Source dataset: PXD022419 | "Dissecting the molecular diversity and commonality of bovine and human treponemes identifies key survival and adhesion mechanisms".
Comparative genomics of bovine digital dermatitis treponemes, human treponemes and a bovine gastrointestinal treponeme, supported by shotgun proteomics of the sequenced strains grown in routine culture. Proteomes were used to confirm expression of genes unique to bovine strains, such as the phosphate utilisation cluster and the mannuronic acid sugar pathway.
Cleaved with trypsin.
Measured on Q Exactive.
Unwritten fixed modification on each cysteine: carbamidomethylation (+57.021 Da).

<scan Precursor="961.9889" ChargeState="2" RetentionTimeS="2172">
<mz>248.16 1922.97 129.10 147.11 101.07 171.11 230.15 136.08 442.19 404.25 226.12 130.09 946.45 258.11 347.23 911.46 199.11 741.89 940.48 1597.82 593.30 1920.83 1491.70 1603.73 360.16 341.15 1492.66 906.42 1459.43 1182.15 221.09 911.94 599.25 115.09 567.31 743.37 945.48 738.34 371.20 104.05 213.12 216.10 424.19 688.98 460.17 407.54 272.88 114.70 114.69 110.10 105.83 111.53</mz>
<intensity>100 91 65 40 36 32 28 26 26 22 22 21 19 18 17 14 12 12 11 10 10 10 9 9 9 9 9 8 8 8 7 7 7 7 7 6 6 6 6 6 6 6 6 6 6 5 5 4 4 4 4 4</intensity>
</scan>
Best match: TPQDTIQRPTSMYGVTK, 0.99
Modified residues: none | Molecular formula: C82H135N23O28S | Theoretical neutral mass: 1921.9568 Da | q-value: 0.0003 | Measured neutral mass: 1921.963 Da
Fragment ions: 147.11 -> y1; 248.16 -> y2; 347.23 -> y3; 404.25 -> y4; 567.31 -> y5; 911.46 -> y16++; 199.11 -> b2; 442.19 -> b4; 940.48 -> b8; 129.10 -> y1-H2O; 130.09 -> y1-NH3; 230.15 -> y2-H2O; 424.19 -> b4-H2O; 171.11 -> a2; 1922.97 -> p; 221.09 -> internal YG; 226.12 -> internal PQ; 341.15 -> internal PQD; 101.07 -> immonium Q; 104.05 -> immonium M; 136.08 -> immonium Y